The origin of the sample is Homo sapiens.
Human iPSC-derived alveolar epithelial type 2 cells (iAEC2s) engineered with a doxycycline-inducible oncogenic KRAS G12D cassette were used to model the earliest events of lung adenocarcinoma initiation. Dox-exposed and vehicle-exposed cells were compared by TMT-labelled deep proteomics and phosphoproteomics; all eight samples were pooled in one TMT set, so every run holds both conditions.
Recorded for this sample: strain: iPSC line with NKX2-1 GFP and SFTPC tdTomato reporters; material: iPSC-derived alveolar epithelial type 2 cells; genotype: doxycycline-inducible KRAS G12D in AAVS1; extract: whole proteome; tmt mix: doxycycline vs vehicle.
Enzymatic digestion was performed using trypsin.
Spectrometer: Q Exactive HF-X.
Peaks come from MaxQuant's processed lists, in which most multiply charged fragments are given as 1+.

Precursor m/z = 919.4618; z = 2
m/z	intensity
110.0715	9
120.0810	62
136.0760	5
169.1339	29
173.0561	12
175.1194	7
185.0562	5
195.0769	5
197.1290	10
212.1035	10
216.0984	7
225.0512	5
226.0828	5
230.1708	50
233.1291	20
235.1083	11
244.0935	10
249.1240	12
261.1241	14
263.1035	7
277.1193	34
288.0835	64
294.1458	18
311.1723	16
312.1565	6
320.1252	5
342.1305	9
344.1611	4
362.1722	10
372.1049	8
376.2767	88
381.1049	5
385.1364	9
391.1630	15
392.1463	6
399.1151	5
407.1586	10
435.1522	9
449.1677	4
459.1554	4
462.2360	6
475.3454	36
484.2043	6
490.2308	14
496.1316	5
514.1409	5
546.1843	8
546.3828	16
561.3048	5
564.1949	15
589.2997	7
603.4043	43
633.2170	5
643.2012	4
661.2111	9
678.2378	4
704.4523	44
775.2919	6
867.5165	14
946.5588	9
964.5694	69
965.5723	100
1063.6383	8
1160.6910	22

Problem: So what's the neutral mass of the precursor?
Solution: Take the m/z, subtract 1.00728, multiply what remains by 2, and you get 1836.909 Da.

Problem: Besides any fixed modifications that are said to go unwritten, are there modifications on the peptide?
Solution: Yes, as follows: a TMT 6/10/11-plex tag on K15.

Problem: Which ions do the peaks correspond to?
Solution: [(376.28, "y1 +K(tmt)"), (475.35, "y2 +V"), (546.38, "y3 +A"), (603.40, "y4 +G"), (704.45, "y5 +T"), (867.52, "y6 +Y"), (964.57, "y7 +P"), (1063.64, "y8 +V"), (1160.69, "y9 +P"), (173.06, "b2 +DG"), (288.08, "b3 +D"), (435.15, "b4 +F"), (564.19, "b5 +E"), (678.24, "b6 +N"), (775.29, "b7 +P"), (946.56, "y7-H2O"), (546.18, "b5-H2O"), (661.21, "b6-NH3"), (407.16, "a4"), (169.13, "PV-CO internal"), (197.13, "PV internal"), (212.10, "NP internal"), (216.10, "EN-CO internal"), (226.08, "EN-H2O internal"), (233.13, "PY-CO internal"), (235.11, "DF-CO internal"), (244.09, "EN internal"), (249.12, "FE-CO internal"), (261.12, "PY internal"), (263.10, "DF internal"), (277.12, "FE internal"), (311.17, "NPV internal"), (320.13, "GDF internal"), (344.16, "PYT-H2O internal"), (362.17, "PYT internal"), (391.16, "FEN internal"), (392.15, "DFE internal"), (449.17, "GDFE internal"), (490.23, "PYTGA internal"), (589.30, "PYTGAV internal"), (120.08, "F immonium"), (136.08, "Y immonium"), (230.17, "intact tag")]

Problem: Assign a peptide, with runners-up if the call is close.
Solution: {"DGDFENPVPYTGAVK(tmt)": 0.99}